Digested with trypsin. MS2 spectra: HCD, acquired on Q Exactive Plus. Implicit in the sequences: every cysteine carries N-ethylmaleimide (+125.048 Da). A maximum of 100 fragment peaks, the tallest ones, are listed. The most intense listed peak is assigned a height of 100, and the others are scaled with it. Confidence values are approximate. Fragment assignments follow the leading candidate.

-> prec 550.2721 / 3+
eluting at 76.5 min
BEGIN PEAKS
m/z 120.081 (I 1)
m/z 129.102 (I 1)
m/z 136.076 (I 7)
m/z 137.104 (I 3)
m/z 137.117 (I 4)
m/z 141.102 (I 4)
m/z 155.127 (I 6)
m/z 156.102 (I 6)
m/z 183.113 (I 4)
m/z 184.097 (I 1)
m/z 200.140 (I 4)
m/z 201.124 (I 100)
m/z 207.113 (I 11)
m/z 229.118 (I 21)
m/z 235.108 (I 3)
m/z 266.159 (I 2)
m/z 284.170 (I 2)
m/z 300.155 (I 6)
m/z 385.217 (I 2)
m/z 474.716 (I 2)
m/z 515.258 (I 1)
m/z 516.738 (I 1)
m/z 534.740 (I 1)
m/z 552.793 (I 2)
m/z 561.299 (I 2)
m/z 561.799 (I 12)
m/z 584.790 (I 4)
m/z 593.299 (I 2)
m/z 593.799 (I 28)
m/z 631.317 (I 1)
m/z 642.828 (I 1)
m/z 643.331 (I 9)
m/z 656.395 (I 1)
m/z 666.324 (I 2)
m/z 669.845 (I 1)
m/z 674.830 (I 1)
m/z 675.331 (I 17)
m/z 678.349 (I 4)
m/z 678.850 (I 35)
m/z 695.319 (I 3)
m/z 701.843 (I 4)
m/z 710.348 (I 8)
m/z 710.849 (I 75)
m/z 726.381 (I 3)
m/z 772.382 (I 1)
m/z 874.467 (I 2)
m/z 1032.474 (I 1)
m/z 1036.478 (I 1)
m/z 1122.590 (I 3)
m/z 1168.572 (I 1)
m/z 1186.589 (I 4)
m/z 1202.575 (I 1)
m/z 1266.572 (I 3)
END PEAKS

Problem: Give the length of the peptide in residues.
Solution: 13 residues in total.

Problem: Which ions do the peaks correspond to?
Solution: y1 +K[Label:13C(6)15N(2)] (155.127) | y2 +E (284.170) | y3 +T (385.217) | y5 +YM[Oxidation] (695.319) | y9 (1186.589) | y9 2+ (593.799) | y10 2+ +Y (675.331) | y11 2+ +A (710.849) | b2 +DI (229.118) | b3 +A (300.155) | y1-H2O (137.117) | y2-H2O (266.159) | y5-CH4SO (631.317) | y9-CH4SO (1122.590) | y9-H2O (1168.572) | y9-CH4SO 2+ (561.799) | y9-H2O 2+ (584.790) | y10-CH4SO 2+ (643.331) | y10-H2O 2+ (666.324) | y11-CH4SO 2+ (678.850) | y11-H2O 2+ (701.843) | a2 (201.124) | AY-CO internal (207.113) | AY internal (235.108) | imm Y (136.076)

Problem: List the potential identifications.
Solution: DIAYPLR[Label:13C(6)15N(4)]DYM[Oxidation]TEK[Label:13C(6)15N(2)]
P(correct): 99%

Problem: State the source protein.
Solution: Failed axon connections (fax, Q95RI5), residues 319 to 331; the same sequence is also encoded elsewhere (other genes: 1).

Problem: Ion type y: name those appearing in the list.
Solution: y1, y2, y3, y5, y9, y10 and y11.